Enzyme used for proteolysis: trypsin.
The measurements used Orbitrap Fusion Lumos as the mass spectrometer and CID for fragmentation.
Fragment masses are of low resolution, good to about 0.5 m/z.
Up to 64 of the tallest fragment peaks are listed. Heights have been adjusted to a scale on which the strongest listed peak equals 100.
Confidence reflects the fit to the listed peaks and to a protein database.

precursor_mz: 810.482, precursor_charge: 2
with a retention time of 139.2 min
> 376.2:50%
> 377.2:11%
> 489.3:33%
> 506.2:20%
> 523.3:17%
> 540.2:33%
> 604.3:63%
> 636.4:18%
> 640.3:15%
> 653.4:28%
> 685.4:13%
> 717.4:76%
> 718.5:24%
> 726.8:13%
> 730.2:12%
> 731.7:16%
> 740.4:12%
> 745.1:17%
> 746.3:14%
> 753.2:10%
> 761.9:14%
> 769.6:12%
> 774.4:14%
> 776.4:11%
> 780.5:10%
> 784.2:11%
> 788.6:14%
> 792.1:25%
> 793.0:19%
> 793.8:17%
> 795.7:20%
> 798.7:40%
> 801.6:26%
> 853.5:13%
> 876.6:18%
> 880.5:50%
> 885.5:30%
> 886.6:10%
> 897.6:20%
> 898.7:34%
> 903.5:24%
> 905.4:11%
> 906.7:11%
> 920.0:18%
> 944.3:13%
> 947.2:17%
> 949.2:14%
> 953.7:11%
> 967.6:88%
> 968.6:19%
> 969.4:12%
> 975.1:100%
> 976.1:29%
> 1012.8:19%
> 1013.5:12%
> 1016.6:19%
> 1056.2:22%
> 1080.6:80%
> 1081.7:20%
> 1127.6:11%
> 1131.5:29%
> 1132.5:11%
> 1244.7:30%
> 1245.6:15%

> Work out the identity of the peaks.
ion	m/z
y1 +K(+229.16)	376.2
y2 +L	489.3
y3 +D	604.3
y4 +L	717.4
y5 +Y	880.5
y6 +S	967.6
y7 +L	1080.6
b5	540.2
b6 +L	653.4
b7 +S	740.4
b8 +Y	903.5
b9 +L	1016.6
b10 +D	1131.5
b11 +L	1244.7
b5-NH3	523.3
b6-NH3	636.4
prec-H2O^2	801.6
y1 M+1	377.2
y6 M+1	968.6
y7 M+1	1081.7
b10 M+1	1132.5
b11 M+1	1245.6

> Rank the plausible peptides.
1) LAQNILSYLDLK(+229.16), probability 99%